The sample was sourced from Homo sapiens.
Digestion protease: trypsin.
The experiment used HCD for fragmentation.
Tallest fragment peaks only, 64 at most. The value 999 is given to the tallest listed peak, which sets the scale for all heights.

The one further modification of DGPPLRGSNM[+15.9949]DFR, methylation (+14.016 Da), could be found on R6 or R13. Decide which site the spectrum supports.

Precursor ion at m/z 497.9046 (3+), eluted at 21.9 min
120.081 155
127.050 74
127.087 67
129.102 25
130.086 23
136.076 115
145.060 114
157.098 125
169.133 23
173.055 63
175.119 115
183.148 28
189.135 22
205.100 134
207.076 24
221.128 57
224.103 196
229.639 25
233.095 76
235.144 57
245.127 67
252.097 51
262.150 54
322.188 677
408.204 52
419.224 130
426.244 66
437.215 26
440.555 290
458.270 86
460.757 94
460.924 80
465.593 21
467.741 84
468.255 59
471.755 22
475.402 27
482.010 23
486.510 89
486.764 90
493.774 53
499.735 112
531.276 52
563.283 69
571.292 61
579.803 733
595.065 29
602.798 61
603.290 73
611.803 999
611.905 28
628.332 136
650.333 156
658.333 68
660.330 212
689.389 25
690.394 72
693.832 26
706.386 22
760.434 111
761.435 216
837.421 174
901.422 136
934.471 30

The evidence from y1+ at 175.119, y2+ at 322.188 and y3+ at 437.215 fits R6 and not R13. Result: site R6, DGPPLR[+14.0157]GSNM[+15.9949]DFR.

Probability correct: 99%
Fragment annotation:
- y10++, 611.803
- y10-CH4SO++, 579.803
- y2+, 322.188
- y11+++, 440.555
- y11++, 660.330
- imm F, 120.081
- y11-CH4SO++, 628.332
- y1+, 175.119
- a2+, 145.060
- y10-NH3++, 603.290
- y9++, 563.283
- b2+, 173.055
- y10-H2O++, 602.798
- y10+++, 408.204
- y9-CH4SO++, 531.276
- b3-H2O+, 252.097
- y3+, 437.215